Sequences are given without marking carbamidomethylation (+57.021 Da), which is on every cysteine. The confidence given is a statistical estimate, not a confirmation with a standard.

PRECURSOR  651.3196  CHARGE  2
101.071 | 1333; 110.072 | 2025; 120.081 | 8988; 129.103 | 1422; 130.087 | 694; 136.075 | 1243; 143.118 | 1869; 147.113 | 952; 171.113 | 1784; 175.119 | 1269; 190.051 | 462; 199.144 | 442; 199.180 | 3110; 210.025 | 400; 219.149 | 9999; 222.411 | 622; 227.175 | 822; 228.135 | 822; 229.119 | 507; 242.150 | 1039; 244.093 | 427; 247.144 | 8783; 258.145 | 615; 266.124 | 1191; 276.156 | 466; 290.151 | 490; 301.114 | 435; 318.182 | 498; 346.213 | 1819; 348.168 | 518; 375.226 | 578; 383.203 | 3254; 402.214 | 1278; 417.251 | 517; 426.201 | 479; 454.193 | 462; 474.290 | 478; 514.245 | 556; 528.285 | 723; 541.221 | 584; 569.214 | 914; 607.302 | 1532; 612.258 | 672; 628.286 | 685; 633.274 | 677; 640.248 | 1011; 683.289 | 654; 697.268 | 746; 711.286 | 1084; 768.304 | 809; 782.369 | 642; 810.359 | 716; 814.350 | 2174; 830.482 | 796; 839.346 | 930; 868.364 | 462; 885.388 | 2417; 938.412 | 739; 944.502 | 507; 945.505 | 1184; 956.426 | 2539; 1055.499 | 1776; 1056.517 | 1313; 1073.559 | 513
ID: FVVAAGENMHQV
Est. probability: 99%
Could also be: none
Elemental formula: C57H88N16O17S
Theoretical neutral mass: 1300.6234 Da
Intensity explained: 63%
Backbone bonds with an ion: 7 of 11
Source protein: Thiol S-methyltransferase TMT1A (TMT1A, Q9H8H3)
Organism: Homo sapiens
Neutral mass: 1300.625 Da
Residues the ladder does not order: F1-V2, G6-E7, H10-V12
Fragment assignments: 219.149 a2 | 120.081 imm F | 247.144 b2 | 383.203 y3 | 956.426 y9 | 885.388 y8 | 814.350 y7 | 110.072 imm H | 143.118 internal VA-CO | 346.213 b3 | 171.113 internal VA | 1055.499 y10 | 101.071 imm Q | 266.124 internal HQ | 242.150 internal VAA | 228.135 y2-H2O | 938.412 y9-H2O | 628.286 y5 | 514.245 y4 | 417.251 b4 | 229.119 y2-NH3 | 868.364 y8-NH3 | 199.144 internal VV | 301.114 internal GEN | 244.093 internal EN

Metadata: The origin of the sample is Homo sapiens. Recorded for this sample: material: liver tissue; method: LC-MS/MS, Q Exactive HF. Acquired with HCD fragmentation.